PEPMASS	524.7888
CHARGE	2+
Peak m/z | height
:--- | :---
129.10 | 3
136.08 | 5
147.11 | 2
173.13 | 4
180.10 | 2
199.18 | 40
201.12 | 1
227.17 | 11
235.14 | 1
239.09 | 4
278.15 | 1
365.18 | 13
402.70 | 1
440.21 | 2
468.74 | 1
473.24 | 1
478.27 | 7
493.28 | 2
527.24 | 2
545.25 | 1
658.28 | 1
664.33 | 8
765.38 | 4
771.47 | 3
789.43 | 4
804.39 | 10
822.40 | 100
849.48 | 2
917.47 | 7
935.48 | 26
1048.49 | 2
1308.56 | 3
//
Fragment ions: 822.40: y8 | 199.18: a2 | 935.48: y9 | 365.18: y3 | 227.17: b2 | 804.39: y8-H2O | 664.33: y6 | 917.47: y9-H2O | 478.27: y4 | 765.38: y7 | 173.13: internal-LS-CO | 129.10: y1-H2O | 147.11: y1 | 201.12: internal-LS | 402.70: y8-H2O++ | 278.15: y2
Sequences that fit: {"ILGTGELSMK": "99%"}
Mods: none; Elemental formula: C45H81N11O15S; Calculated mass: 1047.5634 Da; Intensity explained: 87%; From protein: Large ribosomal subunit protein uL15c (RPL15, P25873); Location: 201-210; Residues whose order the peaks leave open: G5-E6

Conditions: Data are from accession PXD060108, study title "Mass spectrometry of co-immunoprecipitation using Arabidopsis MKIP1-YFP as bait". The material is from Arabidopsis thaliana. Conditions of this sample: strain: Col-0; extract: anti-YFP co-immunoprecipitate. Digestion: trypsin. The data come from Q Exactive. Fragments with a clear isotope pattern were recalculated as singly charged ions.